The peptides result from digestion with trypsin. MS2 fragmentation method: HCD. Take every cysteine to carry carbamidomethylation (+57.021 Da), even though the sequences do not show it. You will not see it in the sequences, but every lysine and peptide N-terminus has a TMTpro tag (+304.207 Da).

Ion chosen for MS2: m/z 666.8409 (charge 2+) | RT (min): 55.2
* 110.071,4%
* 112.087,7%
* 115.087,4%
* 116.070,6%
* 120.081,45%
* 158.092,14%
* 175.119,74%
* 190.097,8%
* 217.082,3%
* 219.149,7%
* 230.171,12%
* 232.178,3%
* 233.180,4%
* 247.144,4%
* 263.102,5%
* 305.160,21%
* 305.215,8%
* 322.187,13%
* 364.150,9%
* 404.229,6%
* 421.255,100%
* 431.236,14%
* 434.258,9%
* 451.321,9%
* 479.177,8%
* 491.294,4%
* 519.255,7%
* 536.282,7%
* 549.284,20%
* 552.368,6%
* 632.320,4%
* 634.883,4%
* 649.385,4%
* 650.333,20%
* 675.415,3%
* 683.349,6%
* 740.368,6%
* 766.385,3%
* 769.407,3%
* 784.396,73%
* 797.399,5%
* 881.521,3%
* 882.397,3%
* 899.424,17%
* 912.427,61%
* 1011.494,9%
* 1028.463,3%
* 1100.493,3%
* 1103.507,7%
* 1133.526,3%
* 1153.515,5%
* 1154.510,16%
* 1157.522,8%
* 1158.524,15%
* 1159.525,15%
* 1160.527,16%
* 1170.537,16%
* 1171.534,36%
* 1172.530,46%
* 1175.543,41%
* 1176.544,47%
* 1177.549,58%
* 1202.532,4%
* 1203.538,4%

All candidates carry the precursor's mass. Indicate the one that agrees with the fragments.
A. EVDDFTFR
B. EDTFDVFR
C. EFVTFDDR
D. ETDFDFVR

Option B.

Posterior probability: 0.99
Explained peaks: R-NH3 immonium at 112.087 | F immonium at 120.081 | y1-NH3 at 158.092 | y1 at 175.119 | internal DT at 217.082 | internal VF-CO at 219.149 | internal VF at 247.144 | internal FD at 263.102 | y2-NH3 at 305.160 | whole tag at 305.215 | y2 at 322.187 | internal DTF at 364.150 | y3-NH3 at 404.229 | y3 at 421.255 | b1 at 434.258 | internal DTFD at 479.177 | y4-NH3 at 519.255 | y4 at 536.282 | b2 at 549.284 | b3-H2O at 632.320 | b3 at 650.333 | y5 at 683.349 | y6-H2O at 766.385 | a4 at 769.407 | y6 at 784.396 | b4 at 797.399 | y7-NH3 at 882.397 | y7 at 899.424 | b5 at 912.427 | b6 at 1011.494